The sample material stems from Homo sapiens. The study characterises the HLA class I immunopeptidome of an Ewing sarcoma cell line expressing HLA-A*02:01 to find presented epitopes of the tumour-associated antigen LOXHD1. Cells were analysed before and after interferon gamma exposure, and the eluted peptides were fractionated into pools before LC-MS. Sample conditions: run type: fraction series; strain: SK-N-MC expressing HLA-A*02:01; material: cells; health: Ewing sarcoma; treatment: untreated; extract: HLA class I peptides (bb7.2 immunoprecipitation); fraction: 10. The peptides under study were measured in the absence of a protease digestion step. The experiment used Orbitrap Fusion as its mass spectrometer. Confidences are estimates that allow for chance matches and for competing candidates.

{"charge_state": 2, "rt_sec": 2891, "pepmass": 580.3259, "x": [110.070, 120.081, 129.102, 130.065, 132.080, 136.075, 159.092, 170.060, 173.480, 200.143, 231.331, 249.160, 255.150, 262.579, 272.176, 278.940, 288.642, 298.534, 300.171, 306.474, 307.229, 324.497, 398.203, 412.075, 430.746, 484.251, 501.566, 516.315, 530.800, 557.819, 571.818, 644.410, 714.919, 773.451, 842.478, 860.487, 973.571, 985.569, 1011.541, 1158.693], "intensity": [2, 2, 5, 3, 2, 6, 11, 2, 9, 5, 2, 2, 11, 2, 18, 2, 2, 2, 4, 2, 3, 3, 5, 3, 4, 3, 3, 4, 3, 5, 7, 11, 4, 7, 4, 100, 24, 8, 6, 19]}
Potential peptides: {"WLSEKLREV": 0.99}
Molecular formula: C53H86N14O15
Bond coverage: 5 of 8
From protein: ATP-dependent 6-phosphofructokinase, liver type (PFKL, P17858)
Position in protein: 685-693
Order taken from the database: L6-V9
Annotation: imm W 159.092; a2 272.176; b2 300.171; y7^2+ 430.746; y4 516.315; prec-NH3^2+ 571.818; y5 644.410; y6 773.451; y7-H2O 842.478; y7 860.487; y8 973.571